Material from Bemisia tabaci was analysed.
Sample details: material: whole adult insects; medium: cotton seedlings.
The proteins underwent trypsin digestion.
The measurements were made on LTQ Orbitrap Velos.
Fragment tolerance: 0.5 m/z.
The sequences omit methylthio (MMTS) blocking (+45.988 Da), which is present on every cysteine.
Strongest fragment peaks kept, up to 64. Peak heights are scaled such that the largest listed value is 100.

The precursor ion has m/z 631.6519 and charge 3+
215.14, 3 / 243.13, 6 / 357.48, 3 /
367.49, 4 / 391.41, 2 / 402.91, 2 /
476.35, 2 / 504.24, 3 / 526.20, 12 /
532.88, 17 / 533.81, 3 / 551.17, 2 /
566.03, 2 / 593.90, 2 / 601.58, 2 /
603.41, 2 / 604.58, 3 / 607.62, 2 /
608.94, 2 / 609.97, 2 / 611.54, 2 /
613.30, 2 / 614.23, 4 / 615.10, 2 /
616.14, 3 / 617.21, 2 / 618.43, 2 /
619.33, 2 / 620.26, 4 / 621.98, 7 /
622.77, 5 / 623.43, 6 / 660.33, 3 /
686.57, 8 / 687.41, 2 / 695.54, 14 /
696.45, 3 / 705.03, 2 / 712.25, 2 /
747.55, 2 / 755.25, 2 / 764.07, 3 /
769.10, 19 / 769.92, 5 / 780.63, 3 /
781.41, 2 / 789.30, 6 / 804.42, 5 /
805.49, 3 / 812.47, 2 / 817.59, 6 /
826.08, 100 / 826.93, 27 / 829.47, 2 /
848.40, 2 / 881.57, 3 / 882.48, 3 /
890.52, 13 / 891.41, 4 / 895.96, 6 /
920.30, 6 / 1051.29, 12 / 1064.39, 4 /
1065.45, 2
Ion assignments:
| m/z | ion |
|---|---|
| 804.42 | y7 |
| 1064.39 | y9 |
| 532.88 | y9²⁺ |
| 695.54 | y12²⁺ |
| 769.10 | y13²⁺ |
| 826.08 | y14²⁺ |
| 890.52 | y15²⁺ |
| 243.13 | b2 |
| 504.24 | b4 |
| 764.07 | b13²⁺ |
| 215.14 | a2 |
| 805.49 | y7 M+1 |
| 1065.45 | y9 M+1 |
Suggested sequence: IENFEPVPYPPKDYGK
P(correct): 0.99
Formula: C90H129N19O26
Calculated mass: 1891.9356 Da
Precursor error: -0.9 ppm
Explained intensity: 49%
Bond coverage: 7 of 15
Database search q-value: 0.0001
Observed mass: 1891.934 Da
Residues the ladder does not order: E5-V7, P8-Y9, P10-D13, Y14-K16